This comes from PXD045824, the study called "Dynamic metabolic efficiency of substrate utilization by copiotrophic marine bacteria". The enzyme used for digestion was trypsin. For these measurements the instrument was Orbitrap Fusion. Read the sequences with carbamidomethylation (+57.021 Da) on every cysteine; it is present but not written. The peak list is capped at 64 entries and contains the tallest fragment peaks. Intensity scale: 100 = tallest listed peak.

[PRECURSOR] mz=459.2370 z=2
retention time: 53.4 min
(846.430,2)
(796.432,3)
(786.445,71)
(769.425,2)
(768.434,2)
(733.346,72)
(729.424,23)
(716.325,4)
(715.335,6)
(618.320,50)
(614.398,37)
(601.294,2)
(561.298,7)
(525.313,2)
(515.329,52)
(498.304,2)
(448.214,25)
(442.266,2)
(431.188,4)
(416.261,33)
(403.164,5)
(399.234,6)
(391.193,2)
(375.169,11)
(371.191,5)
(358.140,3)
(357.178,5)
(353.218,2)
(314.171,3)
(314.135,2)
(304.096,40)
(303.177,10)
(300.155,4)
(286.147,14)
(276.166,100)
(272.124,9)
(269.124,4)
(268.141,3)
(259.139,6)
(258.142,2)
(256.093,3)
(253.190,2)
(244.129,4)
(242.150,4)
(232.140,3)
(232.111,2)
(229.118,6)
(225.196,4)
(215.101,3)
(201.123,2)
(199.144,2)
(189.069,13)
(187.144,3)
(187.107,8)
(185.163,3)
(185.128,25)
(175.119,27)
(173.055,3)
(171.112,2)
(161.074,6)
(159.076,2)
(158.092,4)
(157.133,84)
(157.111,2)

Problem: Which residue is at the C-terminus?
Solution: Arginine, symbol R.

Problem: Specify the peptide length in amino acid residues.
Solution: Residue count: 9.

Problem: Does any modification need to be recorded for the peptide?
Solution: No reportable modification.

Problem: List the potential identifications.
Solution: ALDGLGDTR
Confidence: high, 99%

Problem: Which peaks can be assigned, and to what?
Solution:
- y2, 276.17
- a2, 157.13
- y7, 733.35
- y6, 618.32
- y1, 175.12
- y4, 448.21
- b2, 185.13
- y5, 561.30
- int LD, 229.12
- y2-NH3, 259.14
- y7-H2O, 715.34
- b4, 357.18
- y1-NH3, 158.09
- b3, 300.16
- y7-NH3, 716.33
- y4-NH3, 431.19
- int DG, 173.06
- y3, 391.19
- y6-NH3, 601.29
- int LD-CO, 201.12
- y8, 846.43
- int GL, 171.11